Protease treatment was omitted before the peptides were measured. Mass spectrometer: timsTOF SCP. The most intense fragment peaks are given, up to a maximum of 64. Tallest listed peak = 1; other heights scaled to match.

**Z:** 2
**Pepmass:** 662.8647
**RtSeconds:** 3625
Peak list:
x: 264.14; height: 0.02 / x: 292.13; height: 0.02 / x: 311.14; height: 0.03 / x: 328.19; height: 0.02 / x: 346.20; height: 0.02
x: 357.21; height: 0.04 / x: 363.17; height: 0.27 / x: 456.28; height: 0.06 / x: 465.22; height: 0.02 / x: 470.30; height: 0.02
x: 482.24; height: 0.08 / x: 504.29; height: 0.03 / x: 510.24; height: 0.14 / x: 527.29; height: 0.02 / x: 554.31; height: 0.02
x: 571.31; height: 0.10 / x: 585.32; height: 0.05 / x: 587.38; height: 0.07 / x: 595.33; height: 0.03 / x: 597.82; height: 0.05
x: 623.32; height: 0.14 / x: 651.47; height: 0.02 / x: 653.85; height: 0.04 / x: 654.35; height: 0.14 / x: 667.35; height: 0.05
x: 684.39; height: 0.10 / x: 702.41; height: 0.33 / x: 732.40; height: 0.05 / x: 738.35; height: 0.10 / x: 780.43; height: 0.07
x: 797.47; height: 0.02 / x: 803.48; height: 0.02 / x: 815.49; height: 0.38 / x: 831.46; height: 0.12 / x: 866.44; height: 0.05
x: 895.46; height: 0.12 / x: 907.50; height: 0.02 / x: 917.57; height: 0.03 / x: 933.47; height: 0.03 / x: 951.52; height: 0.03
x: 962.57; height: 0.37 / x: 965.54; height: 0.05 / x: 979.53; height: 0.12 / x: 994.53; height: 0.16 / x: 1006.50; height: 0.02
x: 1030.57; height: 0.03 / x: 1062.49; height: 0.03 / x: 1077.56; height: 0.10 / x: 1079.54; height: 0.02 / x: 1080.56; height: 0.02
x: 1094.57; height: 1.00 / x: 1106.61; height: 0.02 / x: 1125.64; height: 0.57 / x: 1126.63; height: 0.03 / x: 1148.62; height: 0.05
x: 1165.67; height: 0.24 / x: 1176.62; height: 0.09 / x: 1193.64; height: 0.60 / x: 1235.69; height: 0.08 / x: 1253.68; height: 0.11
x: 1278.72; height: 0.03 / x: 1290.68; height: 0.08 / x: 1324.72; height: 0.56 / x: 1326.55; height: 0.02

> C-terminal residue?
L/I, leucine or isoleucine.

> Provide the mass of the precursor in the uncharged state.
By the relation M = (m/z − 1.00728) × 2, M is 1323.715 Da.

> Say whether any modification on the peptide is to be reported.
Negative.

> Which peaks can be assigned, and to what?
264.14,internal QY-CO
292.13,internal QY
311.14,internal YF
328.19,y3-H2O
346.20,y3
357.21,internal LDK
363.17,b3
456.28,internal KIDV
470.30,internal LDKI
482.24,a4
504.29,internal FLDK
510.24,b4
554.31,y9-H2O^2
587.38,y5
595.33,a5
623.32,b5
653.85,p-H2O^2
654.35,p-NH3^2
684.39,y6-H2O
702.41,y6
738.35,b6
797.47,y7-H2O
815.49,y7
866.44,b7
962.57,y8
979.53,b8
1077.56,b9-NH3
1094.57,b9
1125.64,y9
1126.63,y9 isotope
1176.62,b10-NH3
1193.64,b10
1235.69,y10-H2O
1253.68,y10
1324.72,p

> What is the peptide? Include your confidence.
AQYFLDKIDVI
How sure: confident, 99%

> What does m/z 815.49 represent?
Identity of m/z 815.49: y7 - the last 7 residues (LDKIDVI), charge 1+.